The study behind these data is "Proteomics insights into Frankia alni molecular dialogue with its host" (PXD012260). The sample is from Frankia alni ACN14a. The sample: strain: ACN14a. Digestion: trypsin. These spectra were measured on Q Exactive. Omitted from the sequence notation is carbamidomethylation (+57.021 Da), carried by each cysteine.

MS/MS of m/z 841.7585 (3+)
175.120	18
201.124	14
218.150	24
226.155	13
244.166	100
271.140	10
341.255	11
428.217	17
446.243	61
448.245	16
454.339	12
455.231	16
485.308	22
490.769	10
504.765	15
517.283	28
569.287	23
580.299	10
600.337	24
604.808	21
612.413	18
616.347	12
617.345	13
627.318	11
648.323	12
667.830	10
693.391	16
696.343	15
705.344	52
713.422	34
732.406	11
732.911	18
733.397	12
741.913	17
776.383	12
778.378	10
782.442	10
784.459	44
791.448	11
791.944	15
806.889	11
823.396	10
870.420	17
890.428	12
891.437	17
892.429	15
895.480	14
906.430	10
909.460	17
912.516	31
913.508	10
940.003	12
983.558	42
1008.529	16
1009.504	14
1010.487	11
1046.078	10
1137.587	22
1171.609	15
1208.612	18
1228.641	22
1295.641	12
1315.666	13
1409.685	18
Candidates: {"KAWGHISEVEASGGMAQAIDAGIPK": 0.99}
Mods: none
Formula: C110H175N31O35S
Precursor mass error: -2.0 ppm
Bonds covered: 16 of 24
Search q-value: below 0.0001
Protein: methylmalonyl-CoA mutase (mutB, Q0RFZ8)
Protein positions: 415-439
Order not shown by the fragments: K1-H5, S7-E8, A21-I23, P24-K25
Fragment annotation: int. IS 201.124, y2-H2O 226.155, y2 244.166, int. AQA 271.140, int. QAID 428.217, y9-NH3^2 448.245, b8^2 455.231, y5 485.308, b9^2 504.765, b10^2 569.287, b5 580.299, y6 600.337, b11^2 604.808, b12^2 648.323, b13-H2O^2 667.830, b6 693.391, b14-H2O^2 696.343, b14^2 705.344, y7 713.422, y8 784.459, b17^2 870.420, b8-H2O 891.437, b8-NH3 892.429, y9-NH3 895.480, b8 909.460, y9 912.516, y10 983.558, b9 1008.529, b10 1137.587, y12 1171.609, b11 1208.612, y13 1228.641, b12 1295.641, y14 1315.666, b14 1409.685